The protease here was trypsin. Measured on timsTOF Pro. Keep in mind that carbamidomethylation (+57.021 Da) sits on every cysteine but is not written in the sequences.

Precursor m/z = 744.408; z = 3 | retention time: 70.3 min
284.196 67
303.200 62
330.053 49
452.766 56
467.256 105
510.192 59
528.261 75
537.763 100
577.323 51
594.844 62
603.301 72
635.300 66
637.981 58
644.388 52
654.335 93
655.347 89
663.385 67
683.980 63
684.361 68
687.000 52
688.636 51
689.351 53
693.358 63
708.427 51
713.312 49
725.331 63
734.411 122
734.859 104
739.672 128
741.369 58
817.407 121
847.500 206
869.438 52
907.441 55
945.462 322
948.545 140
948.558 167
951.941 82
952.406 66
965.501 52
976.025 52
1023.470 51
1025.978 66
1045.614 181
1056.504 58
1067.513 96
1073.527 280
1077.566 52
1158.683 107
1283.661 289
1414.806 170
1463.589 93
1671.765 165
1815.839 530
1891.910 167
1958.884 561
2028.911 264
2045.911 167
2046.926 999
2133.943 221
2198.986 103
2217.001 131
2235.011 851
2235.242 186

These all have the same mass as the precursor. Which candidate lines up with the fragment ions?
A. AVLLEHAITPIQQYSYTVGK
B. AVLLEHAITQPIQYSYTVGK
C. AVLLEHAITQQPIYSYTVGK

Answer: A, AVLLEHAITPIQQYSYTVGK.

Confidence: 0.99
Marked peaks: 284.20 = b3, 303.20 = y3, 528.26 = y9-H2O++, 654.34 = y6, 663.39 = b6, 734.41 = b7, 817.41 = y7, 847.50 = b8, 945.46 = y8, 948.55 = b9, 965.50 = y17-H2O++, 1045.61 = b10, 1056.50 = y9-NH3, 1073.53 = y9, 1158.68 = b11, 1283.66 = y11, 1414.81 = b13